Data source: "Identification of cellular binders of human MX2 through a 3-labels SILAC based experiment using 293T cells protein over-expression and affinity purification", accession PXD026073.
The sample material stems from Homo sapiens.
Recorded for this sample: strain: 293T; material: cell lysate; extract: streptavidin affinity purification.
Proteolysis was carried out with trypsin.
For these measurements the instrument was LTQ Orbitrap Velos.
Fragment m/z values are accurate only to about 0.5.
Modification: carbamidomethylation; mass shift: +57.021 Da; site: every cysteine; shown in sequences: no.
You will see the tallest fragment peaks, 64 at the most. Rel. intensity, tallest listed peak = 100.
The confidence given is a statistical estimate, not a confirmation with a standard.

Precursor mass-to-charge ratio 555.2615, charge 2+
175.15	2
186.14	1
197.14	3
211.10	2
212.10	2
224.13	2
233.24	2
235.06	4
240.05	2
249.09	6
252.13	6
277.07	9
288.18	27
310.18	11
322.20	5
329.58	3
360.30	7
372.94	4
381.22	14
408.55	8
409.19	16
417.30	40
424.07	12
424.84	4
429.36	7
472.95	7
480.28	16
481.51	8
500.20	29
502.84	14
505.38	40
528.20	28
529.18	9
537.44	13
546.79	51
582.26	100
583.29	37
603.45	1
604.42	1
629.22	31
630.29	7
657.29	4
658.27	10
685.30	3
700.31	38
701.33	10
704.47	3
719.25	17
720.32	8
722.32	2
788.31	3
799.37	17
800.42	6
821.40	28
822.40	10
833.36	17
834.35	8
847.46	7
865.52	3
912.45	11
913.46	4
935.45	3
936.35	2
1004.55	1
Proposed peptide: [+26.0157]-LAVMSMEM[+15.9949]R (0.65) or [+26.0157]-LAVMSM[+15.9949]EMR (0.20) or anything else (0.15)
Same sequence; the site is what is uncertain.
Protein's organism: Homo sapiens
Marked peaks under the best match:
m/z 582.26: y4
m/z 583.29: y4 M+1
m/z 528.20: b5
m/z 310.18: b3
m/z 529.18: b5 M+1
m/z 322.20: y2
m/z 788.31: b7
m/z 935.45: b8
m/z 175.15: y1
m/z 211.10: b2